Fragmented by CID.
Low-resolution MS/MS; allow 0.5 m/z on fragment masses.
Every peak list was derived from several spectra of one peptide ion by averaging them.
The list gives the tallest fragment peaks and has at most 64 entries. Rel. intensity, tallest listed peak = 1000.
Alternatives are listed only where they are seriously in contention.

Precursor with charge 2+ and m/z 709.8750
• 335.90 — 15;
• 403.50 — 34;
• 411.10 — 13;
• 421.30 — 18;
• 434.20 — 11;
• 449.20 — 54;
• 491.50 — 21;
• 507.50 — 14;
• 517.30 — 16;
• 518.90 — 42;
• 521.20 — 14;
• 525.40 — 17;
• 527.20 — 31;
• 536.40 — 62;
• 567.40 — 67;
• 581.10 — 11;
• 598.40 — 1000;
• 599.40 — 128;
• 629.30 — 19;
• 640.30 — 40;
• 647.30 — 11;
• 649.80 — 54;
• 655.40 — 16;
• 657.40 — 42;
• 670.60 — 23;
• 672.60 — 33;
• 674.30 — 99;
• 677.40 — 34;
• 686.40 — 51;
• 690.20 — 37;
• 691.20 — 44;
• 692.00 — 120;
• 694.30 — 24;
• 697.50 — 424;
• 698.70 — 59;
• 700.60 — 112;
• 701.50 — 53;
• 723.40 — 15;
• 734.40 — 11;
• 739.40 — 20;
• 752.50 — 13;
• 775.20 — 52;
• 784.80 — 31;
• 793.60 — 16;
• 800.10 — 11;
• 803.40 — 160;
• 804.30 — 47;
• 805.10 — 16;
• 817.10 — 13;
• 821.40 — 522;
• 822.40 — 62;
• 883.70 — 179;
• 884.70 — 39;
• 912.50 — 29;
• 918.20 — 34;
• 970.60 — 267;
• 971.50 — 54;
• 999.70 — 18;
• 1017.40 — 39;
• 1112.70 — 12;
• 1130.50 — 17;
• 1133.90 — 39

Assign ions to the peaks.
y5 598.40, b7 821.40, y6 697.50, y8 970.60, y7 883.70, b7-H2O 803.40, y5 isotope 599.40, parent-H2O^2 700.60, y9^2 567.40, b7 isotope 822.40, b5 536.40, y8 isotope 971.50, b4 449.20, b7-H2O isotope 804.30, y7 isotope 884.70

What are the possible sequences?
GDLYSWVPVLNR
ID confidence: 99%

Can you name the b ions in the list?
b4, b5 and b7.

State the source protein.
E3 ubiquitin-protein ligase ptr1 (ptr1, O13834), residues 54 to 65.